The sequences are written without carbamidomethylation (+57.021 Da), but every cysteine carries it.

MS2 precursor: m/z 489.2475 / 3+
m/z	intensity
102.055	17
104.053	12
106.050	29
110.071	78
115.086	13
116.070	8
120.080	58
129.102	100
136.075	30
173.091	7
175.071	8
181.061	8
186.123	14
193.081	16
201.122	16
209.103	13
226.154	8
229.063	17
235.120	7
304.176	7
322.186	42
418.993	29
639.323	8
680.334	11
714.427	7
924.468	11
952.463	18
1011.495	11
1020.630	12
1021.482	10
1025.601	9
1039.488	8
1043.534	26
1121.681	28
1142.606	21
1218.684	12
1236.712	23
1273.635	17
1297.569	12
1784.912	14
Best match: LAHPYGFTRVMSS
Reliability: 99%
Alternative assignments: n/a
Molecular formula: C66H100N18O18S
Intensity explained: 50%
Bonds covered: 7 of 12
Measured neutral mass: 1464.721 Da
Order not fixed by the main ion series: L1-H3, P4-G6, T8-R9
Marked peaks: M immonium at 104.053, y1 at 106.050, H immonium at 110.071, F immonium at 120.080, Y immonium at 136.075, y2-H2O at 175.071, y2 at 193.081, b4-H2O++ at 201.122, int(AH) at 209.103, int(HP) at 235.120, b3-H2O at 304.176, b3 at 322.186, b6 at 639.323, y6 at 680.334, b9 at 1043.534, b10 at 1142.606, b11 at 1273.635

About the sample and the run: The analysed material came from Mus musculus. Experimental condition: material: pancreas; extract: peptides, guanidine HCl extraction and solid phase extraction, reduced and alkylated. No digest: the peptides were measured without adding a protease. Data acquired on Q Exactive.